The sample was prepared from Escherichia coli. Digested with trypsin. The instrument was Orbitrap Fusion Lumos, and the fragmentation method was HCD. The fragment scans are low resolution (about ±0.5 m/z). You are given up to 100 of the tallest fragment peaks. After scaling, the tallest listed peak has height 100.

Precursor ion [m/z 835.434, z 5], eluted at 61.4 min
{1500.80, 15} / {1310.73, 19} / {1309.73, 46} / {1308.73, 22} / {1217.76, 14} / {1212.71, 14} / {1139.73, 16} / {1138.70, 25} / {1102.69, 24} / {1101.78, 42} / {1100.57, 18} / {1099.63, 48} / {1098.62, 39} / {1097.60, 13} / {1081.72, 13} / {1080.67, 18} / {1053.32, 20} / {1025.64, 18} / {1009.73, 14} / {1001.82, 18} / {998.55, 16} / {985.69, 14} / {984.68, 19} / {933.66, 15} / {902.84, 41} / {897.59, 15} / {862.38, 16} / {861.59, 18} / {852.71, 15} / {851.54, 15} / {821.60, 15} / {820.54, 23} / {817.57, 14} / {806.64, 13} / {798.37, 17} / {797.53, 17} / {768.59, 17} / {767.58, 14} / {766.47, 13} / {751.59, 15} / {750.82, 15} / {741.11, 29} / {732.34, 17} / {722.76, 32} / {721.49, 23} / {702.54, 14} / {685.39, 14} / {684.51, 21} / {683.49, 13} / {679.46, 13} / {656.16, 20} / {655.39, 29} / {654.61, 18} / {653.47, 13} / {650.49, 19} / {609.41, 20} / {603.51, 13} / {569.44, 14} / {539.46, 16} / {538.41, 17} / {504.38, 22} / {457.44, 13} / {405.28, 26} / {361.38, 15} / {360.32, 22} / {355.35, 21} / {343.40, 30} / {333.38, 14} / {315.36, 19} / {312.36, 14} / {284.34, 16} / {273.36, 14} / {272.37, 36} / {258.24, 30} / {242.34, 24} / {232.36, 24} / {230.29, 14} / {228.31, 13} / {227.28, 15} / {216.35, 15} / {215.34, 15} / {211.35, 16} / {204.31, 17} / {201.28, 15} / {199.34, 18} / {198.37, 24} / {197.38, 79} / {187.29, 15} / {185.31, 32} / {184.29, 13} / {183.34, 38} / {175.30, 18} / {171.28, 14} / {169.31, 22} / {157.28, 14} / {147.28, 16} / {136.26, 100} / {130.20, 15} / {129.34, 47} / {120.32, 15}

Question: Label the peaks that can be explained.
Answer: 147.28 (y1), 204.31 (y2), 333.38 (y3), 650.49 (y6), 721.49 (y7), 820.54 (y8), 933.66 (y9), 1080.67 (y10), 1217.76 (y11), 609.41 (y11(2+)), 1500.80 (y13), 1009.73 (y18(2+)), 1053.32 (y19(2+)), 1101.78 (y20(2+)), 242.34 (b2), 343.40 (b3), 569.44 (b5), 768.59 (b7), 897.59 (b8), 1025.64 (b9), 1138.70 (b10), 741.11 (b13(2+)), 861.59 (b15(2+)), 129.34 (y1-18), 679.46 (b6-18), 702.54 (y12(2+) or y19(3+)), 120.32 (immonium F), 136.26 (immonium Y), 821.60 (y8 isotope), 1081.72 (y10 isotope), 1139.73 (b10 isotope)

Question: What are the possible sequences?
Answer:
  KLTPEQAEQIKTLLQYSPSSTNSQPWHFIVASTEEGK - 90%

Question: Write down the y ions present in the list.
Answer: y1, y2, y3, y6, y7, y8, y9, y10, y11, y13, y18, y19 and y20.